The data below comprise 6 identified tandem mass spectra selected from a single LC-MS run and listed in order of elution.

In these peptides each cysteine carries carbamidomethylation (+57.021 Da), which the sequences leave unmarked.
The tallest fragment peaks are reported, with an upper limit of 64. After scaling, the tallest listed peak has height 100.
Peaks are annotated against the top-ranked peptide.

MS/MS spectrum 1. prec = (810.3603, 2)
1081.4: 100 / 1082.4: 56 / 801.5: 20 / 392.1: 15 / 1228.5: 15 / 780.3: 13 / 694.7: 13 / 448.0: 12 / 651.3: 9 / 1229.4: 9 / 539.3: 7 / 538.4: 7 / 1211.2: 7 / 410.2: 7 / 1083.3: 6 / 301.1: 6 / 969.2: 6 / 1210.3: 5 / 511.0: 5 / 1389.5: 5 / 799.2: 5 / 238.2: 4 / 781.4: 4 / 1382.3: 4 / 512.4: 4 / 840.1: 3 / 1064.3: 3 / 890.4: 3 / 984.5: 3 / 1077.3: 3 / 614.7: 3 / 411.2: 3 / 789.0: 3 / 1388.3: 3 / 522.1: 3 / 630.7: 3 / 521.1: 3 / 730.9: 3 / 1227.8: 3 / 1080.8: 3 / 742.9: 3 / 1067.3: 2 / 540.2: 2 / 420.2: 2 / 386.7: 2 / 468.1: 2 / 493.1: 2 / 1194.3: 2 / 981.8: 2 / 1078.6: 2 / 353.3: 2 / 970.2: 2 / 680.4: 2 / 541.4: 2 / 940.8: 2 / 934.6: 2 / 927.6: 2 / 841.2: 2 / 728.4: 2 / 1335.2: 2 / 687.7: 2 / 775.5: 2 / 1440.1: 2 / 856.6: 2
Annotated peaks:
* 238.2 = y2
* 353.3 = y3
* 410.2 = y4
* 538.4 = y5
* 651.3 = y6
* 780.3 = y7
* 984.5 = y9
* 1081.4 = y10
* 1228.5 = y11
* 614.7 = y11^2
* 694.7 = y12^2
* 392.1 = b3
* 539.3 = b4
* 840.1 = b7
* 969.2 = b8
* 1210.3 = b10
* 1382.3 = b12
* 511.0 = a4
* 801.5 = prec-H2O^2
* 540.2 = b4 M+1
* 781.4 = y7 M+1
* 841.2 = b7 M+1
* 970.2 = b8 M+1
* 1229.4 = y11 M+1
Sequence: CACFPGFELQGDGR(+6), secure, 99%
Calculated monoisotopic mass: 1618.6964 Da
Explained intensity: 60%
Cleavages seen: 10 of 13

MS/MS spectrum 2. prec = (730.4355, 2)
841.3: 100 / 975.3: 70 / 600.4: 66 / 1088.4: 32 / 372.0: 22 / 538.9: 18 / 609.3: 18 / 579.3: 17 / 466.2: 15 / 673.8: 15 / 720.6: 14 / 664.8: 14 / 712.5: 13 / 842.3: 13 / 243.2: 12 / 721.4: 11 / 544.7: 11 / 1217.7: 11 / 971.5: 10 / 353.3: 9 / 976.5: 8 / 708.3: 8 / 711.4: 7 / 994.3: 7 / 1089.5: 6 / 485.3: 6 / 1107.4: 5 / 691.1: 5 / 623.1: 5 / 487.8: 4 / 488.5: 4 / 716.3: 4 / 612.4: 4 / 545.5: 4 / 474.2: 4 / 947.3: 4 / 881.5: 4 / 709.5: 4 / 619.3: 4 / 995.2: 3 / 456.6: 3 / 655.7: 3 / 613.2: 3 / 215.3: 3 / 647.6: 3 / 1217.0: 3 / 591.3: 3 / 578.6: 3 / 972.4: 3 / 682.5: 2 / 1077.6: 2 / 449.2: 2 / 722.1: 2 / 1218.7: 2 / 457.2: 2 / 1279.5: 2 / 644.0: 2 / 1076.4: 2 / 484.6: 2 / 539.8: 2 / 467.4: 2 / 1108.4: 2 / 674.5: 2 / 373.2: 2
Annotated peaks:
* 353.3 = y3
* 466.2 = y4
* 579.3 = y5
* 841.3 = y7
* 975.3 = y8
* 1088.4 = y9
* 544.7 = y9^2
* 1217.7 = y10
* 609.3 = y10^2
* 673.8 = y11^2
* 243.2 = b2
* 372.0 = b3
* 485.3 = b4
* 619.3 = b5
* 881.5 = b7
* 994.3 = b8
* 1107.4 = b9
* 1279.5 = b11
* 449.2 = y4-NH3
* 708.3 = y6-H2O
* 600.4 = y10-H2O^2
* 664.8 = y11-H2O^2
* 716.3 = b6-H2O
* 457.2 = a4
* 591.3 = a5
* 721.4 = prec-H2O^2
* 373.2 = b3 M+1
* 842.3 = y7 M+1
* 995.2 = b8 M+1
* 1108.4 = b9 M+1
* 1218.7 = y10 M+1
Sequence: IEEIK(+6)DFLLTAR(+6), secure, 99%
Calculated monoisotopic mass: 1458.8485 Da
Explained intensity: 76%
Cleavages seen: 9 of 11

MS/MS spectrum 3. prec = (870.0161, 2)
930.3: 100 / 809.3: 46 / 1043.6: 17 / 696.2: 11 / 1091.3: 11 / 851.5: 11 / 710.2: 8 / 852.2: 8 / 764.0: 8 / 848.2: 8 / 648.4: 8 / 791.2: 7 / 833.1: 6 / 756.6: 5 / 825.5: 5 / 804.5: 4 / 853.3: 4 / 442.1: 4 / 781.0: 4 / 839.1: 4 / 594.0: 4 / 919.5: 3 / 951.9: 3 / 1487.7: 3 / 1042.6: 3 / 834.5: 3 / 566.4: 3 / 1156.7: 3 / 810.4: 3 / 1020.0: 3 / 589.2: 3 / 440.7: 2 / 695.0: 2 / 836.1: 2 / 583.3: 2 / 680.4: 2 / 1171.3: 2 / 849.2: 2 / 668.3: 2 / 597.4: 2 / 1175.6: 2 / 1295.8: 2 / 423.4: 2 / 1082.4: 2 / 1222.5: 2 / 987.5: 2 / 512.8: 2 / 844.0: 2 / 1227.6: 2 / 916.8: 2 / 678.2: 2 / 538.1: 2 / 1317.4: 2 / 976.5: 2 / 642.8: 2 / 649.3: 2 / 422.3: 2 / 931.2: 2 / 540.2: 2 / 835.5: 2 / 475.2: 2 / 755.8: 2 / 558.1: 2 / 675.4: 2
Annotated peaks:
* 648.4 = y6
* 833.1 = y8
* 930.3 = y9
* 1043.6 = y10
* 1156.7 = y11
* 583.3 = b6
* 696.2 = b7
* 809.3 = b8
* 1091.3 = b11
* 1487.7 = b15
* 791.2 = b8-H2O
* 668.3 = a7
* 649.3 = y6 M+1
* 810.4 = b8 M+1
* 931.2 = y9 M+1
Sequence: VGLLEALLPGQPEAVAR(+6), secure, 99%
Calculated monoisotopic mass: 1738.0084 Da
Explained intensity: 59%
Cleavages seen: 6 of 16

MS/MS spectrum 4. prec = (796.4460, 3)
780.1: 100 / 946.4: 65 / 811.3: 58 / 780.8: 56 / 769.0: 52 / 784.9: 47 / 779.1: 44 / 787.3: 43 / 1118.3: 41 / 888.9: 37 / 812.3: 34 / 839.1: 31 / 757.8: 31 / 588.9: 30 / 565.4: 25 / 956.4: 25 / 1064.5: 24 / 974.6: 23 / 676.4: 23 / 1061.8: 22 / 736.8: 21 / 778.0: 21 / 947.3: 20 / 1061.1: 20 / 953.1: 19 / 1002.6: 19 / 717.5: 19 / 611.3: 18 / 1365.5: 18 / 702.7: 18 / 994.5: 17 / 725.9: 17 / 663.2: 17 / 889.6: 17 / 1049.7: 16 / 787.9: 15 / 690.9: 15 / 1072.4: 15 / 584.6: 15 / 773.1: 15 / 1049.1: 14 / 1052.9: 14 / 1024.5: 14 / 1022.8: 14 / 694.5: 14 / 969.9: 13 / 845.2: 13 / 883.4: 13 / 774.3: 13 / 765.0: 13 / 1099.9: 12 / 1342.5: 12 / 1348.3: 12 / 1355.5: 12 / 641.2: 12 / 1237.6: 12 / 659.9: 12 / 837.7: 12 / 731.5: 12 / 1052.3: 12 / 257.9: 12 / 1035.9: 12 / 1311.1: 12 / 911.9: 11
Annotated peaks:
* 565.4 = y5
* 694.5 = y6
* 1064.5 = y9
* 888.9 = y16^2
* 953.1 = y17^2
* 611.3 = b5
* 811.3 = b7
* 911.9 = b16^2
* 1061.8 = b19^2
* 1118.3 = b20^2
* 717.5 = b13-H2O^2
* 946.4 = b17-H2O^2
* 676.4 = y12^2 or y6-H2O
* 812.3 = b7 M+1
Sequence: LLQQQSLPQTGEQELESLVLK(+6), probable, 90%
Calculated monoisotopic mass: 2386.3051 Da
Explained intensity: 28%
Cleavages seen: 8 of 20

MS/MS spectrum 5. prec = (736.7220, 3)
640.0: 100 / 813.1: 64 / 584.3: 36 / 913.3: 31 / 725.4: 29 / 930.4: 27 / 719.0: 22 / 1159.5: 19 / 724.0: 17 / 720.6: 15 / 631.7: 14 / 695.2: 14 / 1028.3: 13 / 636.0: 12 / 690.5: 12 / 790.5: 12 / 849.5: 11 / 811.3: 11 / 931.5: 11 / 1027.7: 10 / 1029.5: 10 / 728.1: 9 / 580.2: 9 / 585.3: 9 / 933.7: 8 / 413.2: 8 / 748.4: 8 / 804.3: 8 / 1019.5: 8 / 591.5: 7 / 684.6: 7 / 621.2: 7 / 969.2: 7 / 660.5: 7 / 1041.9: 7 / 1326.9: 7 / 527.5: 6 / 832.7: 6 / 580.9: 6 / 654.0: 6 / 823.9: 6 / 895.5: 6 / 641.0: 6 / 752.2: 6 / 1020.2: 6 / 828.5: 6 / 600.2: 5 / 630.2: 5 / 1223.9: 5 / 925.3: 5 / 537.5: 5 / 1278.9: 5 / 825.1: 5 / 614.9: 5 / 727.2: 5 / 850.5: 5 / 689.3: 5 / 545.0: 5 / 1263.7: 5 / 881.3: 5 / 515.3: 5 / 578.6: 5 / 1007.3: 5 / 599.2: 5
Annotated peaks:
* 413.2 = y3
* 584.3 = y5
* 811.3 = y7
* 591.5 = y10^2
* 640.0 = y11^2
* 933.7 = y16^2
* 630.2 = b6
* 930.4 = b8
* 1027.7 = b9
* 813.1 = b14^2
* 1028.3 = b18^2
* 724.0 = y12-H2O^2
* 727.2 = b7-NH3
* 913.3 = b8-NH3
* 690.5 = b12-H2O^2
* 585.3 = y5 M+1
* 931.5 = b8 M+1
Sequence: VNESSLNWPQLENIGNFIK(+6), probable, 90%
Calculated monoisotopic mass: 2207.1318 Da
Explained intensity: 49%
Cleavages seen: 8 of 18

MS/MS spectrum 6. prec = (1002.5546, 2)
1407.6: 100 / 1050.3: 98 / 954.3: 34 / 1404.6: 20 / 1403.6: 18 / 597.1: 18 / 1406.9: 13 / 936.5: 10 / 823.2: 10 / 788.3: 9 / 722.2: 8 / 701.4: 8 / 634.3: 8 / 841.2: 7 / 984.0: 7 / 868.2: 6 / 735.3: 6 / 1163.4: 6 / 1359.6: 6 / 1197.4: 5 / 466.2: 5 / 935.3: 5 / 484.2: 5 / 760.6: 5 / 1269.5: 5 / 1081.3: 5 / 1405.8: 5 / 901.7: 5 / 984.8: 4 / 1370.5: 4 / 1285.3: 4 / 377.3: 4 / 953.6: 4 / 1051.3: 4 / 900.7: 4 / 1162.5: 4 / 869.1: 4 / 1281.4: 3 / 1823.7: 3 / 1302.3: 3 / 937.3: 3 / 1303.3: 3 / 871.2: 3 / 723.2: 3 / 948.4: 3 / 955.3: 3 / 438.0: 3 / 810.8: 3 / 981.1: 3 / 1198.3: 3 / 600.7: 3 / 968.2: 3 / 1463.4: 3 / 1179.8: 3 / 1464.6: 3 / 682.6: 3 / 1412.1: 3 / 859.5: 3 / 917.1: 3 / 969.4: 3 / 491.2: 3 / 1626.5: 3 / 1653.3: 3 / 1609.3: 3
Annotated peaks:
* 634.3 = y6
* 735.3 = y7
* 1050.3 = y10
* 1163.4 = y11
* 1407.6 = y13
* 484.2 = b5
* 597.1 = b6
* 841.2 = b8
* 954.3 = b9
* 1269.5 = b12
* 1370.5 = b13
* 1823.7 = b18
* 935.3 = y9-H2O
* 466.2 = b5-H2O
* 823.2 = b8-H2O
* 936.5 = b9-H2O
* 937.3 = b9-H2O M+1
* 955.3 = b9 M+1
Sequence: LAADLLPFIPSMTPGEVAR(+6), probable, 90%
Calculated monoisotopic mass: 2003.0857 Da
Explained intensity: 60%
Cleavages seen: 7 of 18

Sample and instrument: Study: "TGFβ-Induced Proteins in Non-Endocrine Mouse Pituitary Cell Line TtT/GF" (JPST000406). The specimen is from Mus musculus. Sample conditions: strain: TtT/GF; material: cultured cells; silac mix: vehicle (light) and SB431542 TGFβ receptor I inhibitor (heavy); fraction: fraction 3. Proteins were digested with trypsin. What were the spectra measured on? LTQ Orbitrap. Fragment masses are of low resolution, good to about 0.5 m/z.